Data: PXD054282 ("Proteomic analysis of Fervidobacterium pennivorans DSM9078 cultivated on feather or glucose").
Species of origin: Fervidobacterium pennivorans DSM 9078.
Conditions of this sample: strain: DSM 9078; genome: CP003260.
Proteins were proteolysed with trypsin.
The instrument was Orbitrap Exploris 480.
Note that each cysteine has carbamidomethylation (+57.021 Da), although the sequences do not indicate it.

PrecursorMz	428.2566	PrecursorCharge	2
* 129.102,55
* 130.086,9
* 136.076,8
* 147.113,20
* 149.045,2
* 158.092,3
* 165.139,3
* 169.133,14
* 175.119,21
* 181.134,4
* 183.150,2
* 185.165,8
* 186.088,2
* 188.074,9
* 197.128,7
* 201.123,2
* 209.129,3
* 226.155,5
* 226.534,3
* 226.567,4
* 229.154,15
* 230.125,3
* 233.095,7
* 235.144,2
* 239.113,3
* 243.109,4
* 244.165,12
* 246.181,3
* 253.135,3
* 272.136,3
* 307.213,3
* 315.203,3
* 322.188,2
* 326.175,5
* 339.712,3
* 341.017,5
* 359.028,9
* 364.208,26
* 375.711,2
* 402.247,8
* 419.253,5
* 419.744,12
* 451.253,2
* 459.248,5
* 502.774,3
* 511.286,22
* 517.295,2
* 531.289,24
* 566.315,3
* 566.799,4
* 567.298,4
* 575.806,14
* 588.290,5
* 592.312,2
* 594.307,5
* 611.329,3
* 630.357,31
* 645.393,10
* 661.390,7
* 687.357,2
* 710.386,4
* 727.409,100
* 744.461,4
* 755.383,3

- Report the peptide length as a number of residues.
  It contains 7 residues.

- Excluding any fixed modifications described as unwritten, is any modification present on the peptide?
  The answer is no.

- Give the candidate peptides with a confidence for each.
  {"KPVEINR": 0.99}

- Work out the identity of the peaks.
  * 158.092 = y(1)-NH3
* 169.133 = internal PV-CO
* 175.119 = y(1)
* 197.128 = internal PV
* 209.129 = b(2)-NH3
* 226.155 = b(2)
* 272.136 = y(2)-NH3
* 307.213 = b(3)-H2O
* 364.208 = y(6)^2
* 402.247 = y(3)
* 419.253 = prec-H2O^2
* 419.744 = prec-NH3^2
* 531.289 = y(4)
* 630.357 = y(5)
* 710.386 = y(6)-NH3
* 727.409 = y(6)

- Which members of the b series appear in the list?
  b2.

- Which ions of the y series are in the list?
  y1, y3, y4, y5 and y6.